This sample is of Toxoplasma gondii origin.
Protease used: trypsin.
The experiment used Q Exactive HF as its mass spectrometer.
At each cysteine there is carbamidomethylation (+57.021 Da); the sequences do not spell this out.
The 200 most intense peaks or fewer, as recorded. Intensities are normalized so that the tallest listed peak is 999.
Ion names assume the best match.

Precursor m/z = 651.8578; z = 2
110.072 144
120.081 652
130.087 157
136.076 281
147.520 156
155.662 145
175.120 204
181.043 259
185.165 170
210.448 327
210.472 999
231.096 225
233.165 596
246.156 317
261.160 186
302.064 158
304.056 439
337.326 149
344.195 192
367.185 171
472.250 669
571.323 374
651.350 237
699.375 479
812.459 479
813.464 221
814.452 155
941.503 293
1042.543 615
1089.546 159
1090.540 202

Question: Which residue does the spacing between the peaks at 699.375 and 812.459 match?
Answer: The observed gap, 113.084, agrees with the residue mass of leucine or isoleucine (L/I), 113.084.

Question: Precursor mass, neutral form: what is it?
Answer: Mass (neutral) 1301.701 Da, computed as (m/z − 1.00728) × 2.

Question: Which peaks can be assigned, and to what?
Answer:
175.120	y1 +R
246.156	y2 +A
472.250	y4 +PE
571.323	y5 +V
699.375	y6 +Q
812.459	y7 +I
941.503	y8 +E
1042.543	y9 +T
261.160	b2 +FL
344.195	b3-H2O
233.165	a2
231.096	int(TE)
120.081	F immonium
813.464	y7 13C

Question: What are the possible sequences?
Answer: {"FLTEIQVPEAR": "very strong"}

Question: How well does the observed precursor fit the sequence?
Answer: By calculation the m/z is 651.8563, which means an error of +2.4 ppm.

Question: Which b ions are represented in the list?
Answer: b2.